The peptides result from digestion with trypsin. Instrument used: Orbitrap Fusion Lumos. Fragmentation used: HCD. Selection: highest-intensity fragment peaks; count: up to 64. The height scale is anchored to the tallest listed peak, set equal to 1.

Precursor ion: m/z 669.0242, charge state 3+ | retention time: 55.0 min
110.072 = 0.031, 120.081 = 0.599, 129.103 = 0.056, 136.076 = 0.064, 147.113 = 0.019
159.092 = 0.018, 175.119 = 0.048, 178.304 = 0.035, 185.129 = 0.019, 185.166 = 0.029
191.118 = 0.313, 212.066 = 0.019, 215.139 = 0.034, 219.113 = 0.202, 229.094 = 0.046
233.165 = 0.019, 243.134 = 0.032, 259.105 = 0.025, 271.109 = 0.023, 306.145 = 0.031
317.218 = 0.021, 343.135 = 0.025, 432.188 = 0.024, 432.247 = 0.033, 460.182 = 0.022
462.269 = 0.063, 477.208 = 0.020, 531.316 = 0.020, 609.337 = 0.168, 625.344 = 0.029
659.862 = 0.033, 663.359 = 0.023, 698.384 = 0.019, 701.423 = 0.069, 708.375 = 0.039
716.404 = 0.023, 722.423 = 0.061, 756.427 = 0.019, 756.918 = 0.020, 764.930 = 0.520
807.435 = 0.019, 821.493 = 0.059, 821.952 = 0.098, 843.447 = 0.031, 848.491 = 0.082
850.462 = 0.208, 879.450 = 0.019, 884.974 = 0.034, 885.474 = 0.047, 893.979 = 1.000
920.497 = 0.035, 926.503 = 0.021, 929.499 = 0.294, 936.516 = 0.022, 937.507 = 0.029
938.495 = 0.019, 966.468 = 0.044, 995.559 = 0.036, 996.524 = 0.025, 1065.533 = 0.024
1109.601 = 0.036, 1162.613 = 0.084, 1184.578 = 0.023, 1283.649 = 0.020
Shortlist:
#1 FASGNPLRPEDVIFSLSR - 0.99
Molecular formula: C90H141N25O27
Calculated mass: 2004.0429 Da
Mass error: +3.9 ppm
Precursor neutral mass: 2004.051 Da
Residues whose order the peaks leave open: P9-E10, S15-S17
Explained peaks: 893.979 = y16++, 120.081 = immonium F, 764.930 = y13++, 191.118 = a2, 929.499 = y17++, 850.462 = y15++, 219.113 = b2, 609.337 = y5, 821.952 = y14++, 1162.613 = y10, 462.269 = y4, 722.423 = y6, 821.493 = y7, 175.119 = y1, 885.474 = y16-NH3++, 920.497 = y17-H2O++, 884.974 = y16-H2O++, 659.862 = y11++, 306.145 = b3, 843.447 = b8, 259.105 = SGN internal, 1184.578 = b11, 716.404 = y12++, 460.182 = b5-NH3, 936.516 = y8, 477.208 = b5, 1283.649 = b12